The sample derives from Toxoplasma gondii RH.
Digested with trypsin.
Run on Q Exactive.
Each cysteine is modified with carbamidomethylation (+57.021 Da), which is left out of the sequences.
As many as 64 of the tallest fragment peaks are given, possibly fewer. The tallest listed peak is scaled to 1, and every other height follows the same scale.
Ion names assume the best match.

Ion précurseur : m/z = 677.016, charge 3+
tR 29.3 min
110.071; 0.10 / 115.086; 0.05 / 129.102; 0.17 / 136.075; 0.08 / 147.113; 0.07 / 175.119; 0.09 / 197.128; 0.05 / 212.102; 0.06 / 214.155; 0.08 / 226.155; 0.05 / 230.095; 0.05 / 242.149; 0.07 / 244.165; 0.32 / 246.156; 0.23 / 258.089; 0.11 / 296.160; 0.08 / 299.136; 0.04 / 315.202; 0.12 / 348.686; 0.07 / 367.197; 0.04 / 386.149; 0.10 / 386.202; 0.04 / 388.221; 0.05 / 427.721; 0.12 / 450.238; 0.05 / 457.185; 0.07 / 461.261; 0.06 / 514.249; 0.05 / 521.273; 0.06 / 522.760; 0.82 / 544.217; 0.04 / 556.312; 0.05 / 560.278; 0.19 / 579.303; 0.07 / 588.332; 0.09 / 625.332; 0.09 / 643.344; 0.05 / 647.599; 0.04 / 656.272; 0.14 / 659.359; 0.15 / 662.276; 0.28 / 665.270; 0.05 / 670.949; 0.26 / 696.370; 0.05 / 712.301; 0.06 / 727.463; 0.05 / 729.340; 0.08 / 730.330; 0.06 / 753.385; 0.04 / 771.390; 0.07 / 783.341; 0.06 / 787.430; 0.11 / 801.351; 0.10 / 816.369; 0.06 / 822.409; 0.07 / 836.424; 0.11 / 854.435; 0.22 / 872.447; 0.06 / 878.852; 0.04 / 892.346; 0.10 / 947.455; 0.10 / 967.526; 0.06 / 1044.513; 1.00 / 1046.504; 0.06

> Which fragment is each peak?
| m/z | ion |
|---|---|
| 147.113 | y1 +K |
| 244.165 | y2 +P |
| 315.202 | y3 +A |
| 588.332 | y6 +SSV |
| 787.430 | y8 +QA |
| 947.455 | y9 +C |
| 1044.513 | y10 +P |
| 522.760 | y10(2+) |
| 579.303 | y11(2+) +L |
| 242.149 | b2 +QL |
| 556.312 | b6 |
| 643.344 | b7 +S |
| 872.447 | b10 +AGT |
| 129.102 | y1-H2O |
| 226.155 | y2-H2O |
| 514.249 | y10-NH3(2+) |
| 296.160 | b3-NH3 |
| 367.197 | b4-NH3 |
| 625.332 | b7-H2O |
| 696.370 | b8-H2O |
| 753.385 | b9-H2O |
| 854.435 | b10-H2O |
| 967.526 | b11-H2O |
| 214.155 | a2 |
| 230.095 | int PC-CO |
| 258.089 | int PC |
| 386.149 | int PCQ |
| 457.185 | int PCQA |
| 544.217 | int PCQAS |

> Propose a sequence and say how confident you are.
- QLAATASAGTLPCQASSVAPK (0.99)

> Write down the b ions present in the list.
b2, b6, b7 and b10.

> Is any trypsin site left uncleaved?
No, none.